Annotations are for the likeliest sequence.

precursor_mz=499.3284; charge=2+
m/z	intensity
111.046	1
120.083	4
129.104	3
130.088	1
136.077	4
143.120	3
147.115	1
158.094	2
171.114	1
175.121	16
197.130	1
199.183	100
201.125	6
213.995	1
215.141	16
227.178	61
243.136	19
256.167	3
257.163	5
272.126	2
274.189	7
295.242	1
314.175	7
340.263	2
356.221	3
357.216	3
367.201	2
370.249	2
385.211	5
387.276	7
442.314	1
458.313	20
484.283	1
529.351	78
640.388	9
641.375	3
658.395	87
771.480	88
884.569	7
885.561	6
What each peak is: 158.094 is y1-NH3, 175.121 is y1, 199.183 is a2, 215.141 is internal-IQ(+0.98)-CO, 227.178 is b2, 243.136 is internal-IQ(+0.98), 256.167 is internal-AAI, 257.163 is y2-NH3, 272.126 is internal-Q(+0.98)AA, 274.189 is y2, 314.175 is internal-IQ(+0.98)A, 340.263 is b3, 356.221 is internal-LIQ(+0.98), 370.249 is y3-NH3, 385.211 is internal-IQ(+0.98)AA, 387.276 is y3, 458.313 is y4, 529.351 is y5, 641.375 is y6-NH3, 658.395 is y6, 771.480 is y7, 884.569 is y8
Proposed sequence: LLIQ(+0.98)AAIVR [0.99]
Modifications: deamidation on Q4 | Calculated monoisotopic mass: 996.6332 Da | Error: +9.1 ppm | Explained intensity: 91% | Bond coverage: 8 of 8 | Organism: Homo sapiens | Neutral mass: 996.642 Da | Stretches of unproven order: none

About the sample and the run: Organism(s): Homo sapiens. Proteins were subjected to digestion with trypsin. Fragmentation method: HCD.